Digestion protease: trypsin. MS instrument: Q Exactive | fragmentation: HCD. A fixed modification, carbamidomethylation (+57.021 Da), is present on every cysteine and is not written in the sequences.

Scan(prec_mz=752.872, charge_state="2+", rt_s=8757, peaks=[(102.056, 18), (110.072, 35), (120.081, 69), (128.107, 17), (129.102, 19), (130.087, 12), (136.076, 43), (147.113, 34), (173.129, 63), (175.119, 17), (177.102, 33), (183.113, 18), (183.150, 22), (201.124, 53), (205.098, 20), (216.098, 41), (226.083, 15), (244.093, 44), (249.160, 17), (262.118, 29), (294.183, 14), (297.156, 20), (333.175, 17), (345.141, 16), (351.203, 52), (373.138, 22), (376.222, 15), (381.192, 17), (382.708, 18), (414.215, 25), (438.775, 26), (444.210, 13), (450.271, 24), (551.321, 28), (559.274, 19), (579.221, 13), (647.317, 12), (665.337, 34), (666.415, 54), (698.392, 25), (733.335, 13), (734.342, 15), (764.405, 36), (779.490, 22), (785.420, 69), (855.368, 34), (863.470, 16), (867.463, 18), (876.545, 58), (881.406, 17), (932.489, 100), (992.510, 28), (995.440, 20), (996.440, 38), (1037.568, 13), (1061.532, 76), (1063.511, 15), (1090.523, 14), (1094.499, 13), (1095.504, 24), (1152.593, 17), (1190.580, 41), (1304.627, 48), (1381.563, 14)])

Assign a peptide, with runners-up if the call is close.
VTNEEFSFTVGFK [99%]

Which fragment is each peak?
102.056 is imm(E), 120.081 is imm(F), 129.102 is y1-H2O, 130.087 is y1-NH3, 147.113 is y1, 173.129 is a2, 183.113 is b2-H2O, 201.124 is b2, 216.098 is internal-TN, 226.083 is internal-NE-H2O, 244.093 is internal-NE, 294.183 is y2, 297.156 is b3-H2O, 345.141 is internal-TNE, 351.203 is y3, 373.138 is internal-NEE, 444.210 is b4, 450.271 is y4, 551.321 is y5, 698.392 is y6, 785.420 is y7, 932.489 is y8, 1061.532 is y9, 1190.580 is y10, 1304.627 is y11
Likely interfering peptide: GFGFVDFSSPEDAK (2+, m/z 751.84): 205.098 is b2, 262.118 is b3, 333.175 is y3, 559.274 is y5, 733.335 is y7, 995.440 is y9, 1094.499 is y10